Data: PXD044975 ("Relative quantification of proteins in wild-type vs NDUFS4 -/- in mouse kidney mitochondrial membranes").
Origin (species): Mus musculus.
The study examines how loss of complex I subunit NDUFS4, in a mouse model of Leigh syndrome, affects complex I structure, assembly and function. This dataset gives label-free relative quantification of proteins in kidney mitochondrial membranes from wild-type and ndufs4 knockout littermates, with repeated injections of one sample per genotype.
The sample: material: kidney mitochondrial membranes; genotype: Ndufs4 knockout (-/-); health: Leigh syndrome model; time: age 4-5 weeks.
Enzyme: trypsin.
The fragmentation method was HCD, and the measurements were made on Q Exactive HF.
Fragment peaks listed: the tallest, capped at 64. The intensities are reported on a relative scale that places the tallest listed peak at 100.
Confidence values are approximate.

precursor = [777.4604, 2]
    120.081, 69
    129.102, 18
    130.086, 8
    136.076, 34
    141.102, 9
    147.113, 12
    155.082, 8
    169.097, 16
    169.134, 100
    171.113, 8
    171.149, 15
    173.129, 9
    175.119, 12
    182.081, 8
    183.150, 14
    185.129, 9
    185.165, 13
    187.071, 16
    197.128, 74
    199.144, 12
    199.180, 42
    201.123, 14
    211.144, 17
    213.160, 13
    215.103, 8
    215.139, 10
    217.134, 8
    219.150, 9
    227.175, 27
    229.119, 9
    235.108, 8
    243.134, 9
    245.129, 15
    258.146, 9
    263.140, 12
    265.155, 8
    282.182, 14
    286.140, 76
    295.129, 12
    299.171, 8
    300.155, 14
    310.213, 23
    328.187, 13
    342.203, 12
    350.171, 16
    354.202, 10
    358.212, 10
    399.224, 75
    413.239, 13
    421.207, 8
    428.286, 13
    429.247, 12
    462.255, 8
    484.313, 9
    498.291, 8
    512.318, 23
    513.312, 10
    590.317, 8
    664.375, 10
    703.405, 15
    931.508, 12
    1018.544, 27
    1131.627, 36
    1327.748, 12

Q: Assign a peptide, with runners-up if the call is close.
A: IIPVLSDILQESVK (firm)

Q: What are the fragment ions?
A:
147.113,y1+
462.255,y4+
590.317,y5+
703.405,y6+
931.508,y8+
1018.544,y9+
1131.627,y10+
1327.748,y12+
664.375,y12++
227.175,b2+
129.102,y1-H2O+
130.086,y1-NH3+
199.180,a2+